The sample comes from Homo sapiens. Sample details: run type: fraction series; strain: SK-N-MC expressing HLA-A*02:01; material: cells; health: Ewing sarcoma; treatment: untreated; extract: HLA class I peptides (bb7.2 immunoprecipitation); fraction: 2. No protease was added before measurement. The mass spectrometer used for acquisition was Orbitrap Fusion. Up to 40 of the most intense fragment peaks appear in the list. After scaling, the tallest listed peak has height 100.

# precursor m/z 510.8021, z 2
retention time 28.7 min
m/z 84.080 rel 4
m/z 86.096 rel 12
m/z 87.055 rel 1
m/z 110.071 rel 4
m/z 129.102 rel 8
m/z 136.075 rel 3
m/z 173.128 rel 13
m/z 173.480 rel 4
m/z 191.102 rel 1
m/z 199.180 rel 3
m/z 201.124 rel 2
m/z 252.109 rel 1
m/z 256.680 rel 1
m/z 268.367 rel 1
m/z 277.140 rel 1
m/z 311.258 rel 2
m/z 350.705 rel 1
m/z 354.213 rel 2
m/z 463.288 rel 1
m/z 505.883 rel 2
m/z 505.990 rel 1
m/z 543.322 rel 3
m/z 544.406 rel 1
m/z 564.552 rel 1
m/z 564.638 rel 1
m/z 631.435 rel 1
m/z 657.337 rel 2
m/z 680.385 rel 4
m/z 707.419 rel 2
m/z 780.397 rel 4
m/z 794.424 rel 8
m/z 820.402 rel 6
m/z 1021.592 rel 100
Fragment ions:
m/z 191.10: y2
m/z 543.32: y5
m/z 680.39: y6
m/z 794.42: y7
m/z 199.18: a2
m/z 86.10: imm. L/I
m/z 87.06: imm. N
m/z 110.07: imm. H
Call: LLNHRPVTA
Reliability: 0.98
Not ruled out: none found
PTMs: none | Elemental formula: C45H77N15O12 | Intensity explained: 18% | Bond coverage: 4 of 8 | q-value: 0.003 | Species: Homo sapiens | Order not fixed by the main ion series: R5-V7, T8-A9